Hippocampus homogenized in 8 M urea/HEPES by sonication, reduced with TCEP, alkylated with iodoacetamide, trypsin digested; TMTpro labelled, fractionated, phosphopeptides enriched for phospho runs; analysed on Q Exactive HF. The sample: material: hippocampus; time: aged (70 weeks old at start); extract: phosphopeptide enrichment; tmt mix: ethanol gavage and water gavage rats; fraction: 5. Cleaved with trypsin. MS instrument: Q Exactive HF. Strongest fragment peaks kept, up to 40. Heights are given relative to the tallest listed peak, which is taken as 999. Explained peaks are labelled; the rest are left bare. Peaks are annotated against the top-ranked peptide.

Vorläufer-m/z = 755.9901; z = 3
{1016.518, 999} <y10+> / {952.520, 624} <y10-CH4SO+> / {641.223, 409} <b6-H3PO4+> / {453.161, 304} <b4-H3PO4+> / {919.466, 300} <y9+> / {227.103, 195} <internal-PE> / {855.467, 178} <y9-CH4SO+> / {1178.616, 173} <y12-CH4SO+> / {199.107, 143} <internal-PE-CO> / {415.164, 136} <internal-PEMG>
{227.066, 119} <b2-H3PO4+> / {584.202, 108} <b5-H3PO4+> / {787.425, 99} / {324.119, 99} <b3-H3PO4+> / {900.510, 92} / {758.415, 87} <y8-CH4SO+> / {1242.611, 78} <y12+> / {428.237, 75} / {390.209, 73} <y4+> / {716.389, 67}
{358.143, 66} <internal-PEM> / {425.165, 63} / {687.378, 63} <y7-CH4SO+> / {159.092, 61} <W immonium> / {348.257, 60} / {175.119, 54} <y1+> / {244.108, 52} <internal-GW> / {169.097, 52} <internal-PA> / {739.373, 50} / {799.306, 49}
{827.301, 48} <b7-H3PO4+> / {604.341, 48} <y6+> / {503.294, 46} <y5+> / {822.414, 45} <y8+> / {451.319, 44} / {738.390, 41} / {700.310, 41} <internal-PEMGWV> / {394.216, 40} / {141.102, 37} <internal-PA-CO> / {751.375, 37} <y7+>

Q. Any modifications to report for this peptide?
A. Yes. To be listed: acetylation on the N-terminus, phosphorylation on S1 and oxidation on M14.

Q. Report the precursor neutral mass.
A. (m/z − 1.00728) × 3 = 2264.948 Da.

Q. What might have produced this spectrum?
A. [Acetyl]-S[Phospho]DPEMGWVPEPPAM[Oxidation]TLGASR (confident, 99%)

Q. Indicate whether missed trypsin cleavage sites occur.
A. The peptide contains none.

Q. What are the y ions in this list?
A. y1, y4, y5, y6, y7, y8, y9, y10 and y12.

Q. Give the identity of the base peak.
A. Peak m/z 1016.518 -> y10+: the last 10 residues (PPAMTLGASR), charge 1+.

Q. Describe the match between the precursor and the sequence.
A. Calculated m/z 755.9901 implies an error of +0.1 ppm.